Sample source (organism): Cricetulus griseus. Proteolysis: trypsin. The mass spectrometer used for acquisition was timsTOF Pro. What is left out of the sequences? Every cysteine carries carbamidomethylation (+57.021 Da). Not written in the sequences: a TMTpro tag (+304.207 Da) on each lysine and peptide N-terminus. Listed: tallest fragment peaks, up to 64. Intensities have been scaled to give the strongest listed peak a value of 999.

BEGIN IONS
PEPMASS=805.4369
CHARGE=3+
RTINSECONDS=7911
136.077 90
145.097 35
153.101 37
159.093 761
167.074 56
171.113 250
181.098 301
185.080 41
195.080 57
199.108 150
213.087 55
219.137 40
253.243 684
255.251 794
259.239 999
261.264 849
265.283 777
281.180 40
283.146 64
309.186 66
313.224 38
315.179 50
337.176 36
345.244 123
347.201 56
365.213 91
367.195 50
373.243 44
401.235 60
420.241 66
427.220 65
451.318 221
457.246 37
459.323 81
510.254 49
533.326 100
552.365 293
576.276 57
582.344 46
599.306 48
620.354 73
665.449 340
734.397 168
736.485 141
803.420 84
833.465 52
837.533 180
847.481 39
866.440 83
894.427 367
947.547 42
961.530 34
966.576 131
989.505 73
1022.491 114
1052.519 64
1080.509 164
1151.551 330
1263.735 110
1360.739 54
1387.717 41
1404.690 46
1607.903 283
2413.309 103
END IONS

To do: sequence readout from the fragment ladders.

The precursor at m/z 805.4369, charge 3+, has a neutral mass of 2413.289 Da.

y series, reading in from the C-terminus, initial value water plus a proton (19.018):
y1 451.318: +432.300 = K(+304.21)
y2 552.365: +101.047 = T
y3 665.449: +113.084 = L/I
y4 736.485: +71.036 = A
y5 837.533: +101.048 = T
y6 966.576: +129.043 = E
y ion 1263.735: +297.159 = an open gap
MH+ - last y ion: 1150.56 = an open gap

Take a proton (1.007) as the start and read the b series from the N-terminus:
b1 420.241: +419.234 = D with the terminal +304.21
b2 533.326: +113.085 = L/I
b3 620.354: +87.028 = S
b4 734.397: +114.043 = N
b5 894.427: +160.030 = C(+57.02)
b6 1080.509: +186.082 = W
b7 1151.551: +71.042 = A

That gives DLSNCWA[297.159 Da]ETALTK; these steps do not settle the rest. L stands for leucine or isoleucine, which have the same mass.

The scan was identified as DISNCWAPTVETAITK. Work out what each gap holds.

- PTV: calculated 297.169, observed 297.159
Total: 2413.281 Da calculated, 2413.289 Da from the precursor.

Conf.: 0.99
Labelled peaks:
159.093,imm W
420.241,b1
427.220,int. PTVE
451.318,y1
533.326,b2
552.365,y2
620.354,b3
665.449,y3
734.397,b4
736.485,y4
837.533,y5
894.427,b5
966.576,y6
989.505,y15-NH3++
1080.509,b6
1151.551,b7
1263.735,y9